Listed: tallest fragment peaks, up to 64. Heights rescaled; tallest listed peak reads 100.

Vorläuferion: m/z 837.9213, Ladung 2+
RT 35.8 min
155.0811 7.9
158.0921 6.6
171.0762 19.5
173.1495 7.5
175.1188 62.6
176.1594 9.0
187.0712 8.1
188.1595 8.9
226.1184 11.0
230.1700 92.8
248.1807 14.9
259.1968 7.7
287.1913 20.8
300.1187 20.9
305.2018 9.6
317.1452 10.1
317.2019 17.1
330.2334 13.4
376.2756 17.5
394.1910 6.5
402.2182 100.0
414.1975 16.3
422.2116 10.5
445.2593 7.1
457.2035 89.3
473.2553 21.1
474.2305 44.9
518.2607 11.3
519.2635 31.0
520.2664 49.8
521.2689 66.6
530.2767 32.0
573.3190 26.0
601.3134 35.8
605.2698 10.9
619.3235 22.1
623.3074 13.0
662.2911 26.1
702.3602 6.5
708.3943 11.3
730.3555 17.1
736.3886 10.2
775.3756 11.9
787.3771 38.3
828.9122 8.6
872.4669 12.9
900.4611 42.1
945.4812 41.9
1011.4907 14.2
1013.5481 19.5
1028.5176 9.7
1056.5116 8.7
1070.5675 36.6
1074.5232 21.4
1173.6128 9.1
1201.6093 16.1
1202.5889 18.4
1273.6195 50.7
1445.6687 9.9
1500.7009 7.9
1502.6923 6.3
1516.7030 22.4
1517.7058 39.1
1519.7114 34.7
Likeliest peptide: [TMT6plex]-GDAGAQ[Deamidated]GLIGMP[Oxidation]GER (firm, 99%)
Calculated monoisotopic mass: 1673.8246 Da
Precursor mass error: +2.1 ppm
From protein: Type I collagen (A0A3G1ZIU1)
Explained peaks: y1 = 175.12, y4 = 474.23, y5 = 605.27, y6 = 662.29, y7 = 775.38, y9 = 945.48, y10 = 1074.52, y12 = 1202.59, y13 = 1273.62, b1 = 287.19, b2 = 402.22, b3 = 473.26, b4 = 530.28, b5 = 601.31, b6 = 730.36, b7 = 787.38, b8 = 900.46, b9 = 1013.55, b10 = 1070.57, b11 = 1201.61, y1-NH3 = 158.09, y4-NH3 = 457.20, y10-H2O = 1056.51, a1 = 259.20, a3 = 445.26, a5 = 573.32, a6 = 702.36, a8 = 872.47, a11 = 1173.61, parent-H2O++ = 828.91, internal-P[Oxidation]G = 171.08, internal-DA = 187.07, internal-P[Oxidation]GE = 300.12, tag ion = 230.17

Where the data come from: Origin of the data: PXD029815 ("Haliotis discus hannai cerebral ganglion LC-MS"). The sample originates from Haliotis discus hannai. Digestion: trypsin. Mass spectrometer LTQ FT, fragmentation HCD.